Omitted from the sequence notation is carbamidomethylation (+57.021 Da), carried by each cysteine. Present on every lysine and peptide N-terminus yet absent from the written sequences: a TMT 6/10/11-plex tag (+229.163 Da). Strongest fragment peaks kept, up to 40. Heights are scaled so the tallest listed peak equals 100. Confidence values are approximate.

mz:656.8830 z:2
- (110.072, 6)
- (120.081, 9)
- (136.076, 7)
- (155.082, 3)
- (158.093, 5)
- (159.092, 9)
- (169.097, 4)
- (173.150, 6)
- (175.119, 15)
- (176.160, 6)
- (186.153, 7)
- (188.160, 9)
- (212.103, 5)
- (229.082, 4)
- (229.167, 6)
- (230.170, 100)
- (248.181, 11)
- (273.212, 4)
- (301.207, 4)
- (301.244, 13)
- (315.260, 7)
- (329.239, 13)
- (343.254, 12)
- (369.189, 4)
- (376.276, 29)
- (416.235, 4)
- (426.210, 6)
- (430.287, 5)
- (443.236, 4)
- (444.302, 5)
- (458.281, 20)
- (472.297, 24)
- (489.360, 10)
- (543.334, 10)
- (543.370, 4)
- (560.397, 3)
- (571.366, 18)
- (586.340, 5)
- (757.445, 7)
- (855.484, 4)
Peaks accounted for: 175.12 [y1], 443.24 [y4], 855.48 [y7], 329.24 [b1], 458.28 [b2], 571.37 [b3], 757.45 [b4], 158.09 [y1-NH3], 369.19 [y3-NH3], 426.21 [y4-NH3], 301.24 [a1], 430.29 [a2], 543.37 [a3], 159.09 [imm(W)], 230.17 [tag ion]
Assignment: VELWIGPNR (99%)
Calculated monoisotopic mass: 1311.7502 Da
Intensity explained: 53%
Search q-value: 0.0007
Residues the ladder does not order: G6-N8

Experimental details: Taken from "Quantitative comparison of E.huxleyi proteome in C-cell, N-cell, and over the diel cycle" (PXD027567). The sample was prepared from Emiliania huxleyi. enzyme=trypsin. The fragmentation method was HCD, and the measurements were made on Q Exactive HF.